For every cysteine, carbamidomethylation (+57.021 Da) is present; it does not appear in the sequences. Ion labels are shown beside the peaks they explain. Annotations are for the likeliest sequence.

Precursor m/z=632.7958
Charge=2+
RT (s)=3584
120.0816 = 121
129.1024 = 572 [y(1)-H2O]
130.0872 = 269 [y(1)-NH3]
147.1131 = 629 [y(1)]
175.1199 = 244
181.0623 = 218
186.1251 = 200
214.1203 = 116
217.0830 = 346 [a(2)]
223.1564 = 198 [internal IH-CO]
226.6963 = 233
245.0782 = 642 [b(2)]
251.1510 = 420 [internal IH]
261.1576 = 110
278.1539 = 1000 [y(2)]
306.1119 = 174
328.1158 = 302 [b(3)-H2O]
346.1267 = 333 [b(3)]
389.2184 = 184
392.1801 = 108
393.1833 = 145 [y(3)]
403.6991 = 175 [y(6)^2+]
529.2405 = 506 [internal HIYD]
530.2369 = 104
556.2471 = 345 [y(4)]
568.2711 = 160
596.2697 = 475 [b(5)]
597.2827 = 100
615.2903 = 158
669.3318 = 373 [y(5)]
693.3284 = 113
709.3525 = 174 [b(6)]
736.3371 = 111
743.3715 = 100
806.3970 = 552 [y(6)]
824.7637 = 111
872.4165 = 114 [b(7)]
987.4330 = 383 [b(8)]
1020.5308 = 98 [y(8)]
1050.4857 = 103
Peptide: DETIHIYDMK, probability 0.99
Modified residues: none
Elemental formula: C55H85N13O19S
Theoretical neutral mass: 1263.5805 Da
Matched intensity: 74%
Bond coverage: 8 of 9
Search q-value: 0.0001
Protein match: p21-activated protein kinase-interacting protein 1 (PAK1IP1, Q9NWT1)
Measured neutral mass: 1263.577 Da
Order not shown by the fragments: D1-E2

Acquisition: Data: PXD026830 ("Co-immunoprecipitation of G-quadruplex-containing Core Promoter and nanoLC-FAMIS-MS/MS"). Biological source: Homo sapiens. Experimental condition: strain: HEK293T; material: nuclear extract; extract: pull-down with biotinylated G4-containing core promoter DNA; treatment: vehicle (DMSO). Cleaved with trypsin. Fragmentation: HCD; instrument: Orbitrap Exploris 480.